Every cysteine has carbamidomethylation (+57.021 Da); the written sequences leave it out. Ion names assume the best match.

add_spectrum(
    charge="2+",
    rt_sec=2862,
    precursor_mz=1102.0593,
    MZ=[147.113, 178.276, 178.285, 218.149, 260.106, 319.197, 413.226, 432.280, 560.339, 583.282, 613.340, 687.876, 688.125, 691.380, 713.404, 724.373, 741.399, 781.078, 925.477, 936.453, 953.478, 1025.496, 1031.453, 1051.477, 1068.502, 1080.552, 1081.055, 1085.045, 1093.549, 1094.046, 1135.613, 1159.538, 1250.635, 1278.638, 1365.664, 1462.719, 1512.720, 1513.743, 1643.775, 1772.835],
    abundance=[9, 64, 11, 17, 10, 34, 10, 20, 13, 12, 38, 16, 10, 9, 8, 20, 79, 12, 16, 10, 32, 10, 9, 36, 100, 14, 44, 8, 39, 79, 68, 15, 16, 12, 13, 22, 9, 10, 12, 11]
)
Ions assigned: 147.113 y1, 218.149 y2, 260.106 int(MQ), 319.197 y3, 413.226 b3, 432.280 y4, 560.339 y5, 583.282 b10++, 613.340 b5, 691.380 y6, 713.404 a6, 724.373 b6-NH3, 741.399 b6, 925.477 y8, 936.453 b8-NH3, 953.478 b8, 1051.477 b9-NH3, 1068.502 b9, 1093.549 prec-NH3++, 1094.046 prec-NH3++ M+1, 1135.613 y10, 1250.635 y11, 1278.638 b11, 1365.664 b12, 1462.719 y13, 1643.775 b14
Sequence: (carb)-RNVTVQPDDPISFMQLTAK
Estimated confidence: 0.80
Close rivals: nothing close

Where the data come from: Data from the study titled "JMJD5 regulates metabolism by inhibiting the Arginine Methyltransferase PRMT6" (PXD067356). Organisms in this study: Homo sapiens and Mus musculus. The study asks how the dioxygenase JMJD5 acts on its targets and identifies arginine hydroxylation of ISY1, which then inhibits PRMT6. These runs analyse ISY1 in the presence of wild-type or catalytically dead JMJD5, in triplicate, presumably to detect the JMJD5-dependent hydroxylation. Conditions of this sample: genotype: JMJD5 catalytically dead mutant. Digestion of the proteins employed trypsin. For these measurements the instrument was Orbitrap Fusion Lumos and fragmentation was done by HCD.